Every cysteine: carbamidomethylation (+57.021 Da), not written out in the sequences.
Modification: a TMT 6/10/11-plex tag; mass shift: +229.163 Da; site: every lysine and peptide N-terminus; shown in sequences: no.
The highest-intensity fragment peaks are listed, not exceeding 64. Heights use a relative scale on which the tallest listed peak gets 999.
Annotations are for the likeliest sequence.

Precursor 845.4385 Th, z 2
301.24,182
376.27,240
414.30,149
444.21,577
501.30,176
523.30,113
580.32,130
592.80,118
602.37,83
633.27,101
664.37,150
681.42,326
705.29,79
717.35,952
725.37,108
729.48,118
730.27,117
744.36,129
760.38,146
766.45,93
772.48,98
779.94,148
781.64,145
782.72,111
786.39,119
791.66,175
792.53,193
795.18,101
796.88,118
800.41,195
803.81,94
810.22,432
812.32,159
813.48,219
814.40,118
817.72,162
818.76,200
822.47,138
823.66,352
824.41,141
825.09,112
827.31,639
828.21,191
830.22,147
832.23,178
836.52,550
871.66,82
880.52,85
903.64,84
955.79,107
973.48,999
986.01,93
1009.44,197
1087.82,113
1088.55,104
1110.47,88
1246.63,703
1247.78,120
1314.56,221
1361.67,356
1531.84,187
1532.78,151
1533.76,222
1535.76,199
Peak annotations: 376.27 -> y1 | 523.30 -> y2 | 580.32 -> y3 | 681.42 -> y4 | 973.48 -> y6 | 1088.55 -> y7 | 1246.63 -> y9 | 1361.67 -> y10 | 444.21 -> b2 | 501.30 -> b3 | 602.37 -> b4 | 717.35 -> b5 | 880.52 -> b6 | 1009.44 -> b7 | 1110.47 -> b8 | 1314.56 -> b10 | 664.37 -> y4-NH3 | 301.24 -> a1 | 836.52 -> precursor-H2O^2 | 1247.78 -> y9+i
Putative peptide: VDGTDYETGFK, probability 0.99
Chemical formula: C70[13C]8H118N14[15N]2O25; Theoretical neutral mass: 1688.8663 Da; Explained intensity: 47%; Bonds covered: 10 of 10; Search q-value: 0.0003; Organism: Rattus norvegicus; Neutral mass: 1688.862 Da; Cleavage: one end was not made by the enzyme

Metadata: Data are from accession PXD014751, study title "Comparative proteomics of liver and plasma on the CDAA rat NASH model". organism=Rattus norvegicus. Experimental condition: strain: Han Wistar (RjHan:WI); time: 12 weeks on diet; diet: CDAA and CSAA animals mixed in one TMT plex. Proteolysis was carried out with trypsin. Fragmentation: CID; instrument: Orbitrap Fusion Lumos. Expect fragment mass errors of up to 0.5 m/z.